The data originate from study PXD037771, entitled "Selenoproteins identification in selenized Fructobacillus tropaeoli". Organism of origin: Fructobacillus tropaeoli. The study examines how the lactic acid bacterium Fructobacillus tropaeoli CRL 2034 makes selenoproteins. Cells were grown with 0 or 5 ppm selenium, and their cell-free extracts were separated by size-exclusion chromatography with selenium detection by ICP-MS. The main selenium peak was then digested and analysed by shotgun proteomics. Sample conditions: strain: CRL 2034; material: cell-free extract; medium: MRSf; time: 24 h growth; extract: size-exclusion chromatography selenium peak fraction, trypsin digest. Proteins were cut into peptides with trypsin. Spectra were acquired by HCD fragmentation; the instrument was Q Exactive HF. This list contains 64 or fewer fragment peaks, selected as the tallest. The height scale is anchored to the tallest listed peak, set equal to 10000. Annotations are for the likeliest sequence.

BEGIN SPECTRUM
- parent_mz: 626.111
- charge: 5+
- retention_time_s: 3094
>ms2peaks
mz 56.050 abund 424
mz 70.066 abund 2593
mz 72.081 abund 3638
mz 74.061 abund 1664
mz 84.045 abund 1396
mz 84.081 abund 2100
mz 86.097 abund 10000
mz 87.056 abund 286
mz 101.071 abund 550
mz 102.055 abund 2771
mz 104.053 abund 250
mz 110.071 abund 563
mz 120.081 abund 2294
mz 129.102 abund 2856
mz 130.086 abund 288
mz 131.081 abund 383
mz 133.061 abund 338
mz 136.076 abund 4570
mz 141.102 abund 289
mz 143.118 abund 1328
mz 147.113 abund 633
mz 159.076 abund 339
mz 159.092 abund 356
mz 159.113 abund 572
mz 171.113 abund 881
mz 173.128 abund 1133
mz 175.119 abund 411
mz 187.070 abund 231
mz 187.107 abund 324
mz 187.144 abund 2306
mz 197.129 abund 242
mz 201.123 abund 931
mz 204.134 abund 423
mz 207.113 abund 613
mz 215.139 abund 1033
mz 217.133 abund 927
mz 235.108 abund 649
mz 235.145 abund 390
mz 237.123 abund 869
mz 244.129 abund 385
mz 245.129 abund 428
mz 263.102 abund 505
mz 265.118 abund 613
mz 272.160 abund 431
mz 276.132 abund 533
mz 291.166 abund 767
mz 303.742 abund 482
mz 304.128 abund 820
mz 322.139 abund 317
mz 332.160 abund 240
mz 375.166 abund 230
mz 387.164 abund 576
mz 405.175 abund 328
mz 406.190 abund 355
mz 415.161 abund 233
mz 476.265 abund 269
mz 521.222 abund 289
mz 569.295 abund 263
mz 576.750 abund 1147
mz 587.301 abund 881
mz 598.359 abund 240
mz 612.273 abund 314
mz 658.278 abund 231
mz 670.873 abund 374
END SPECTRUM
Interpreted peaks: 147.11 = y1 | 74.06 = y1++ | 204.13 = y2 | 291.17 = y3 | 406.19 = y4 | 521.22 = y5 | 658.28 = y6 | 576.75 = y10++ | 612.27 = y11++ | 244.13 = b2 | 587.30 = b5 | 670.87 = b13++ | 129.10 = y1-H2O | 130.09 = y1-NH3 | 187.11 = y2-NH3 | 569.30 = b5-H2O | 131.08 = GT-CO internal | 143.12 = GL-CO internal | 159.08 = GT internal | 171.11 = GL internal | 173.13 = TV-CO internal | 187.07 = EG internal | 187.14 = TI-CO internal | 197.13 = TI-H2O internal | 201.12 = TV internal | 207.11 = YA-CO internal | 215.14 = TI internal | 217.13 = PF-CO internal | 235.11 = YA internal | 237.12 = TY-CO internal | 245.13 = PF internal | 265.12 = TY internal | 272.16 = GTL internal | 304.13 = GTY-H2O internal | 322.14 = GTY internal | 332.16 = YAP internal | 70.07 = imm(P) | 72.08 = imm(V) | 84.05 = imm(E-H2O) | 84.08 = imm(K-NH3) | 86.10 = imm(L/I) | 102.06 = imm(E) | 110.07 = imm(H) | 120.08 = imm(F) | 136.08 = imm(Y)
Peptide candidates:
- KDETIKPGTLTVGLEGTYAPFSYHDDSGK	90%
Theoretical neutral mass: 3125.5193 Da
Intensity explained: 88%
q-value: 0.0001
Protein's organism: Fructobacillus tropaeoli
Order not shown by the fragments: K1-D2, E3-I5, K6-G13, L14-Y18, P20-Y23